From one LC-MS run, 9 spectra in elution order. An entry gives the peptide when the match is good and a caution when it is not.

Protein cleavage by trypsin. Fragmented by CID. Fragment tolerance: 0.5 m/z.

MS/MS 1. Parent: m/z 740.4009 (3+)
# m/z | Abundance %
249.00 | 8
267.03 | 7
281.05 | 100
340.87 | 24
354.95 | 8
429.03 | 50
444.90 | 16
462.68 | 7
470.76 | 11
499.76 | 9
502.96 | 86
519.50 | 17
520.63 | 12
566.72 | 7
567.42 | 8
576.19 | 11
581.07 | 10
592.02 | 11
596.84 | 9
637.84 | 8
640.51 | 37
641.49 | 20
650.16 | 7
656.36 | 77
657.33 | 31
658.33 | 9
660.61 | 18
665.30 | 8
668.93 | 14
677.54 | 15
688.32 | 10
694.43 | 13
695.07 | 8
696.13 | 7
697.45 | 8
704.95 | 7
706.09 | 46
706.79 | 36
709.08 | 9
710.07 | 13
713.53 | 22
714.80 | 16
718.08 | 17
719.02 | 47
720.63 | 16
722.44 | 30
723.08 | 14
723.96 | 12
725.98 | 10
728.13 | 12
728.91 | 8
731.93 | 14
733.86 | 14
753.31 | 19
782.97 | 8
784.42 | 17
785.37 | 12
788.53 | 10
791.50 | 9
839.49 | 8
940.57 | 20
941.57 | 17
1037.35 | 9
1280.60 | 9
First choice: RSH(cam)AEDLGNLEGVKPAVLTR
Est. probability: 0.30
Not ruled out: (cam)-RSHAEDLGNLEGVKPAVLTR - 0.25; RSHAE(cam)DLGNLEGVKPAVLTR - 0.10
Peak assignments under the best match:
| m/z | ion |
|---|---|
| 462.68 | b_8 2+ |
| 470.76 | y_9 2+ |
| 519.50 | b_9 2+ |
| 566.72 | b_10-H2O 2+ |
| 576.19 | b_10 2+ |
| 592.02 | y_11 2+ |
| 640.51 | b_11 2+ |
| 656.36 | y_6 |
| 657.33 | y_6 13C |
| 677.54 | y_13 2+ |
| 733.86 | y_14 2+ |
| 753.31 | b_6 |
| 784.42 | y_7 |
| 791.50 | y_15 2+ |
| 940.57 | y_9 |
| 1037.35 | b_9 |

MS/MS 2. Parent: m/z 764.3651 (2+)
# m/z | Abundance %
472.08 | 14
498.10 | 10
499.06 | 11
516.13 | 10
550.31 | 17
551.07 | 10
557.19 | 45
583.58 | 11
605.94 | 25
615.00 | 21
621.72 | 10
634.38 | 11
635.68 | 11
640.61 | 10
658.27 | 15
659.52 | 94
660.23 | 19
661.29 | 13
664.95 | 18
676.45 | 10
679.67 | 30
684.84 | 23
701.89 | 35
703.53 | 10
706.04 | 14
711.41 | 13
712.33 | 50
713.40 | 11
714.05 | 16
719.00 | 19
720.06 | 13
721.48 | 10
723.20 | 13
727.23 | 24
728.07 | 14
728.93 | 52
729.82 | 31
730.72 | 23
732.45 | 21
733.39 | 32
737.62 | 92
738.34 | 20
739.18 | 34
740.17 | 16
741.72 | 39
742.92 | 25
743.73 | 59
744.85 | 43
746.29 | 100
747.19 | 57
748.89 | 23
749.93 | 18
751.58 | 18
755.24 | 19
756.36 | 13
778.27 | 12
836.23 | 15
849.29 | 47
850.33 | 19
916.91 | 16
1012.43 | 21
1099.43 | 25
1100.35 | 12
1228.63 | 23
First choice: (cam)-LEESYHYQVFR
Est. probability: 0.35
Not ruled out: LE(cam)ESYHYQVFR - 0.05
Peak assignments under the best match:
| m/z | ion |
|---|---|
| 498.10 | b_4-H2O |
| 516.13 | b_4 |
| 550.31 | y_8 2+ |
| 615.00 | y_9 2+ |
| 712.33 | y_5 |
| 713.40 | y_5 13C |
| 755.24 | precursor-H2O 2+ |
| 849.29 | y_6 |
| 850.33 | y_6 13C |
| 1012.43 | y_7 |
| 1099.43 | y_8 |
| 1100.35 | y_8 13C |
| 1228.63 | y_9 |

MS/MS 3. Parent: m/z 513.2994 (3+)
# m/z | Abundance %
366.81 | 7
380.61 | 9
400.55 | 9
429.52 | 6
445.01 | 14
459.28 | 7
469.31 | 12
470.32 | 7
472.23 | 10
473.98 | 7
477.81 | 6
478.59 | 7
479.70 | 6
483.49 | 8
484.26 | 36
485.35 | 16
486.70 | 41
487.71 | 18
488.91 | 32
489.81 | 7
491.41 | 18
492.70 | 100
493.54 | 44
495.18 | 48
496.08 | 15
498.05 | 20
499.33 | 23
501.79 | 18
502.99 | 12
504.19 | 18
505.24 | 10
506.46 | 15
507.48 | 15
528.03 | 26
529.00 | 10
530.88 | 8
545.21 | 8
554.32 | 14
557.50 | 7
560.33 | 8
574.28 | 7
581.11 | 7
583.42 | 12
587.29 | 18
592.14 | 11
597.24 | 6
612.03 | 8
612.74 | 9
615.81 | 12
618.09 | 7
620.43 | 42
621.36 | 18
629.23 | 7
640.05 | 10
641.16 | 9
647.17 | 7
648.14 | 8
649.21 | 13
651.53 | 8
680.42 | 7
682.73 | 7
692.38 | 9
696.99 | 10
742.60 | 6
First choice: no peptide assigned

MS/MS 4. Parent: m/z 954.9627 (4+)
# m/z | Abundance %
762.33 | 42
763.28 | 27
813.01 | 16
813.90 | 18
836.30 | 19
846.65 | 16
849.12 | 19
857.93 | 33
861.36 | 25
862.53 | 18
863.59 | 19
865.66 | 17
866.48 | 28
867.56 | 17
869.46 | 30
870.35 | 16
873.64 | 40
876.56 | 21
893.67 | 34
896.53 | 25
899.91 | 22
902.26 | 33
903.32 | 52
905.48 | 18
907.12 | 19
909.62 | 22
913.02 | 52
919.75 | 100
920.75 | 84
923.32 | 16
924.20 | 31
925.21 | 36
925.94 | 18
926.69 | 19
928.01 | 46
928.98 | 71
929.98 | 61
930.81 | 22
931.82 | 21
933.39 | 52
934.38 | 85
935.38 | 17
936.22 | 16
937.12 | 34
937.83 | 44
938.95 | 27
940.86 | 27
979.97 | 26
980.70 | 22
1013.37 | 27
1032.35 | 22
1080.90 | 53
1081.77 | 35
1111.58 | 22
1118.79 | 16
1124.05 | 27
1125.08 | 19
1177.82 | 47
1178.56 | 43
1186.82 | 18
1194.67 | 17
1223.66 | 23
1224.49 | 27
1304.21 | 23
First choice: TAIYQPQTHPQPAPYGHC(cam)VTDSGVVYSVGMQWLK with an M+1 precursor
Est. probability: 0.35
Not ruled out: TAIYQPQTHPQ(deam)PAPYGHC(cam)VTDSGVVYSVGMQWLK - 0.05; TAIYQ(deam)PQTHPQPAPYGHC(cam)VTDSGVVYSVGMQWLK - 0.05
Peak assignments under the best match:
| m/z | ion |
|---|---|
| 762.33 | y_6 |
| 763.28 | y_6 13C |
| 861.36 | y_7 |
| 903.32 | b_8 |
| 1111.58 | y_9 |
| 1177.82 | y_31 3+ |

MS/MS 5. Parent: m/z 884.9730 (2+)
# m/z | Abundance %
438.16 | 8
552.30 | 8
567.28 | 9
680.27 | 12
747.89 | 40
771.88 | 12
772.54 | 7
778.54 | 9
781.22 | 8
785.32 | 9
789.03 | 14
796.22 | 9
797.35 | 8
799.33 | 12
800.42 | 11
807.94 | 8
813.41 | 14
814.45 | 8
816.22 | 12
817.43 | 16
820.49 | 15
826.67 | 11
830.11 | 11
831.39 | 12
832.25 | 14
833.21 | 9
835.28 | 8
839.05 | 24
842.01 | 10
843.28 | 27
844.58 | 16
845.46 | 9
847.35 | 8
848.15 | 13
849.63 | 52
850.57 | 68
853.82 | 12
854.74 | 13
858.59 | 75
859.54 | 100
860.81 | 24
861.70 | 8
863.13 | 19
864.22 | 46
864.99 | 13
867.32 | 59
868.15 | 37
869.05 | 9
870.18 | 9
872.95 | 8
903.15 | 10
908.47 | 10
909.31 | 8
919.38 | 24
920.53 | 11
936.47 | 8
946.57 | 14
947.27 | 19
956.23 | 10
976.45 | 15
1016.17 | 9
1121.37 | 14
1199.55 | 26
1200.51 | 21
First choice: LLETIDQLYLEYAK(cam)
Est. probability: 0.20
Not ruled out: LLETIDQLYLE(cam)YAK - 0.15
Peak assignments under the best match:
| m/z | ion |
|---|---|
| 438.16 | y_3 |
| 552.30 | b_5-H2O |
| 567.28 | y_4 |
| 680.27 | y_5 |
| 771.88 | y_12 2+ |
| 813.41 | b_7 |
| 814.45 | b_7 13C |
| 843.28 | y_6 |
| 908.47 | b_8-H2O |
| 1199.55 | y_9 |
| 1200.51 | y_9 13C |

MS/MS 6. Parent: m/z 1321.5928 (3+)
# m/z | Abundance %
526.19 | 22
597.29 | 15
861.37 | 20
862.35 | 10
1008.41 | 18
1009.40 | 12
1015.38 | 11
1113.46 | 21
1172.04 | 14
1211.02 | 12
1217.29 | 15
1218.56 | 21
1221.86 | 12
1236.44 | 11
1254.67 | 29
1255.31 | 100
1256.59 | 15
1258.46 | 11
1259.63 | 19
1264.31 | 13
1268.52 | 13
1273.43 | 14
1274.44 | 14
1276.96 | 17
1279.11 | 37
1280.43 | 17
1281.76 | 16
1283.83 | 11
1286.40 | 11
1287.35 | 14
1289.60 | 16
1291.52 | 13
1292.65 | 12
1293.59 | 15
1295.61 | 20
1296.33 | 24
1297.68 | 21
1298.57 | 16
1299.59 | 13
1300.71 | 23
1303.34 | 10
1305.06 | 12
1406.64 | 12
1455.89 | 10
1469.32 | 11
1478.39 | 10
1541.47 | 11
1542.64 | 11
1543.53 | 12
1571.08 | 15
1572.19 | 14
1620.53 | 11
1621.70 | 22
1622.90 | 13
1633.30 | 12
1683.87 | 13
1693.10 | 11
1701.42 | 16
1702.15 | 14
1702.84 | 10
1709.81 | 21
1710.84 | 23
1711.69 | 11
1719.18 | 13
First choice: VTC(cam)TVC(cam)TPDGSEVDVDVVEN(deam)EDGTFDIFYTAPQPGK
Est. probability: 0.65
Peak assignments:
| m/z | ion |
|---|---|
| 526.19 | y_5 |
| 597.29 | y_6 |
| 861.37 | y_8 |
| 862.35 | y_8 13C |
| 1008.41 | y_9 |
| 1009.40 | y_9 13C |
| 1015.38 | y_18 2+ |
| 1172.04 | y_21 2+ |
| 1218.56 | y_11-H2O |
| 1221.86 | y_22 2+ |
| 1236.44 | y_11 |
| 1279.11 | y_23 2+ |
| 1406.64 | b_13 |
| 1478.39 | b_27 2+ |
| 1571.08 | y_29 2+ |
| 1620.53 | b_15 |
| 1621.70 | y_30 2+ |
| 1633.30 | b_29 2+ |
| 1683.87 | b_30 2+ |
| 1702.15 | y_31 2+ |
| 1719.18 | b_31 2+ |

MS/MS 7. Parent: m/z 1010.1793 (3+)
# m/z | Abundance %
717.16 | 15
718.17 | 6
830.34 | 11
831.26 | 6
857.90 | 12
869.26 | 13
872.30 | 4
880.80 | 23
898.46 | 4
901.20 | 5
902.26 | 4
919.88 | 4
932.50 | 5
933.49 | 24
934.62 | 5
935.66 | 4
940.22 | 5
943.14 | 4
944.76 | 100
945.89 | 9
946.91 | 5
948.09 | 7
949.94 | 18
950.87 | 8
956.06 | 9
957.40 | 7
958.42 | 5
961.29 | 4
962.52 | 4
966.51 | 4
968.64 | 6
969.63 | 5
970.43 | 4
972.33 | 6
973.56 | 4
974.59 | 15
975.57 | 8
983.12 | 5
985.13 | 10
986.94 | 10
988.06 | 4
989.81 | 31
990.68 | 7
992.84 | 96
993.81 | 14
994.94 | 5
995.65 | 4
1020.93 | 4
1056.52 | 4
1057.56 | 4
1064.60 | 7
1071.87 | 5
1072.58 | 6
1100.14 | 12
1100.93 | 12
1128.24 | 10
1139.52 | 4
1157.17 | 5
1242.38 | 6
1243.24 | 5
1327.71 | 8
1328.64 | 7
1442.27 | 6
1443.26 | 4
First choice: LTLSGDVGELASGDLGLDDLDAALN(deam)NLEVK
Est. probability: 0.45
Not ruled out: LTLSGDVGELASGDLGLDDLDAALNN(deam)LEVK - 0.40
Peak assignments under the best match:
| m/z | ion |
|---|---|
| 717.16 | y_6 |
| 718.17 | y_6 13C |
| 830.34 | y_7 |
| 831.26 | y_7 13C |
| 857.90 | y_16 2+ or b_18 2+ |
| 872.30 | b_9 |
| 901.20 | y_8 |
| 972.33 | y_9 |
| 985.13 | b_10 |
| 986.94 | y_19 2+ |
| 1056.52 | b_11 |
| 1100.14 | b_23 2+ |
| 1327.71 | b_27 2+ |

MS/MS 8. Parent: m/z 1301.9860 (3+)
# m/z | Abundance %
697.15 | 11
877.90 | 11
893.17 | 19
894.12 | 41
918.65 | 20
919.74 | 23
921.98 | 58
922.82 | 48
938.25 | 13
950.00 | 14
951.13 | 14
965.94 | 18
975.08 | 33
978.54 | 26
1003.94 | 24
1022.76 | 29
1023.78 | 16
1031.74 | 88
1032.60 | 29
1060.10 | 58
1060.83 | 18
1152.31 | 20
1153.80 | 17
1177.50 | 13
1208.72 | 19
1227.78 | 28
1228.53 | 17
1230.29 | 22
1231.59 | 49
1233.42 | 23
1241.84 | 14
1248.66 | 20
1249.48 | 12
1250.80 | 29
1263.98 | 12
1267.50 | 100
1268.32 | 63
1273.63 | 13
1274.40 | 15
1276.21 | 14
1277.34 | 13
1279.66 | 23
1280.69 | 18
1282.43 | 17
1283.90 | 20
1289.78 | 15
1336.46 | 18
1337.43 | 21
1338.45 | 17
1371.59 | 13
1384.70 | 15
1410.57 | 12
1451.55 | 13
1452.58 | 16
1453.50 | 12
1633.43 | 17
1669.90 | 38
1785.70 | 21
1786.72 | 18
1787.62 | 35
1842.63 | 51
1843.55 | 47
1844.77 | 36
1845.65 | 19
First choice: no peptide assigned

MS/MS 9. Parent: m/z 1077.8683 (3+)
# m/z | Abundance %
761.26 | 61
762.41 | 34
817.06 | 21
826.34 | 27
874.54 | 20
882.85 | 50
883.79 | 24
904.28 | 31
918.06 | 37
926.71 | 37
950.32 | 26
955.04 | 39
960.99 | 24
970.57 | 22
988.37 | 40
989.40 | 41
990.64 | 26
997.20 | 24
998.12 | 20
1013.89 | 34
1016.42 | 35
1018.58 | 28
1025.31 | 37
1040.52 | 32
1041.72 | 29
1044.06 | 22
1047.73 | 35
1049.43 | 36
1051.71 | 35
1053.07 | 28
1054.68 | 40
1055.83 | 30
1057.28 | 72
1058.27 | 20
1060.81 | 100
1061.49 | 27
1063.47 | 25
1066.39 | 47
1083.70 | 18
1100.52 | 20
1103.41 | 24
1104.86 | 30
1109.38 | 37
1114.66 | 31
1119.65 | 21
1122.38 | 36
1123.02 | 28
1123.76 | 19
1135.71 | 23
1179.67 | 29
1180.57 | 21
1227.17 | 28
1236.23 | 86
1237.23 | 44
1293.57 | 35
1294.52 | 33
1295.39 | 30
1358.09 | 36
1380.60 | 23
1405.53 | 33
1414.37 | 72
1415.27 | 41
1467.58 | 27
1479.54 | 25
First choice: not identified